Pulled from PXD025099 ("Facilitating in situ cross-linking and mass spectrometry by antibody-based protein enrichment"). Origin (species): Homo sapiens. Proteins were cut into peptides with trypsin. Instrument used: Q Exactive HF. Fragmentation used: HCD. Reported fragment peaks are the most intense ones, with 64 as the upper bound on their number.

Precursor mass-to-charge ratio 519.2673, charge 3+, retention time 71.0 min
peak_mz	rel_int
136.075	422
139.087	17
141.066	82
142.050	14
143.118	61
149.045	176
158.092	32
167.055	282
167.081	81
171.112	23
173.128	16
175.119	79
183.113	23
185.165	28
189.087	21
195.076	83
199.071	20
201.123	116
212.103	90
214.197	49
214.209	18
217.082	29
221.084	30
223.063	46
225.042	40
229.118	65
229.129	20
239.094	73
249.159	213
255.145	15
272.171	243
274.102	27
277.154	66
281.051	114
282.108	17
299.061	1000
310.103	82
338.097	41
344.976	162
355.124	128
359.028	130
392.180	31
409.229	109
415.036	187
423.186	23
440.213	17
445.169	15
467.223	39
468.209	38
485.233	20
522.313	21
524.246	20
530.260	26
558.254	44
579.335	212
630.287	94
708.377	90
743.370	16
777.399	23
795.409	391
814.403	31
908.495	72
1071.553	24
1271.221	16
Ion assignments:
136.075: imm. Y
158.092: a1
175.119: y1
229.129: a2
255.145: y2-NH3
272.171: y2
274.102: SEG internal
355.124: b3-NH3
392.180: DLY internal
409.229: y3
467.223: b4-H2O
468.209: b4-NH3
485.233: b4
522.313: y4
579.335: y5
630.287: b5-H2O
708.377: y6
743.370: b6-H2O
777.399: y7-H2O
795.409: y7
908.495: y8
1071.553: y9
Possible identities:
#1 (+57.02)-QADLYISEGLHPR: toss-up, 60%
Neutral mass: 1554.780 Da